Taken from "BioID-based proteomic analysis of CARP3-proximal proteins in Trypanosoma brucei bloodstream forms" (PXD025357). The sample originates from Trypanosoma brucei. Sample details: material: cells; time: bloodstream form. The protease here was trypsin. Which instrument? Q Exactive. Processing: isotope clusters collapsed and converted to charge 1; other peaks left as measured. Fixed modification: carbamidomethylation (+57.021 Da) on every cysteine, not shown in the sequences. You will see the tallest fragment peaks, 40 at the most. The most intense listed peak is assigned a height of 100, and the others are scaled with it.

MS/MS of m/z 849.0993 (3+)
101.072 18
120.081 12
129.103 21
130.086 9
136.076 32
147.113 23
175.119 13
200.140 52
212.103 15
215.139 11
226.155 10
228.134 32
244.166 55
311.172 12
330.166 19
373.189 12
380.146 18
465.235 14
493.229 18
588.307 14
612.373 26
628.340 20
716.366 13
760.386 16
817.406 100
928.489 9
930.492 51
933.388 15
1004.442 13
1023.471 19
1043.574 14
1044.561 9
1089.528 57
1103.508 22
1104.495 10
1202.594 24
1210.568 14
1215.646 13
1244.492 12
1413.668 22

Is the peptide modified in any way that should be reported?
Yes, it bears oxidation on M6.

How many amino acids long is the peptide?
Number of residues: 23.

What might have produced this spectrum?
NIEDTM(ox)NVAVVQTALLGNEEQIK - 99%

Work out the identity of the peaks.
147.11: y1 +K, 760.39: y6, 817.41: y7 +G, 930.49: y8 +L, 1043.57: y9 +L, 1215.65: y11 +TA, 228.13: b2 +NI, 933.39: b8, 1004.44: b9 +A, 1103.51: b10 +V, 129.10: y1-H2O, 130.09: y1-NH3, 1413.67: b13-H2O, 200.14: a2, 101.07: immonium Q

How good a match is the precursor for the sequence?
Error in ppm: +0.8 (calculated m/z 849.0987).

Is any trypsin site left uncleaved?
None were missed.

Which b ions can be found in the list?
b2, b8, b9 and b10.

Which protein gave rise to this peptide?
69 kDa paraflagellar rod protein (PFRA, P22225), residues 184 to 206; number of other genes with the same peptide: 1.